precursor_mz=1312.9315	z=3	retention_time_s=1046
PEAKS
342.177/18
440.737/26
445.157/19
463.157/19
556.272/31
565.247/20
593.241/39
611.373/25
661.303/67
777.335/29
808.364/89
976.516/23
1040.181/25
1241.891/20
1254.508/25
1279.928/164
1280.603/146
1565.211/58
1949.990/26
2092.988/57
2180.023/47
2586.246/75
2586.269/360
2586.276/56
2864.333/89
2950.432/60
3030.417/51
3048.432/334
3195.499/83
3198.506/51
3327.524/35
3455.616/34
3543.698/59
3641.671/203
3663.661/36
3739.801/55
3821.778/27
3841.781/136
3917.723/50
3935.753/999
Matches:
1) SKNAEMFPS[+79.9663]PT[+79.9663]PPLVSPTAVIEEENDDSVREFSR with an M+1 precursor [55%]
Fragment annotation:
- 440.737: y7^2
- 661.303: b6
- 808.364: b7
- 1279.928: precursor-H3PO4^3
- 2092.988: y18
- 2180.023: y19
- 2586.269: y23
- 2864.333: y25
- 3030.417: y27-H3PO4
- 3663.661: b33-H3PO4
- 3935.753: precursor

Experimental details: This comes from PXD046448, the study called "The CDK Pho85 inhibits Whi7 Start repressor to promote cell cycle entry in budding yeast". Biological source: Saccharomyces cerevisiae. Protease for the digest: trypsin.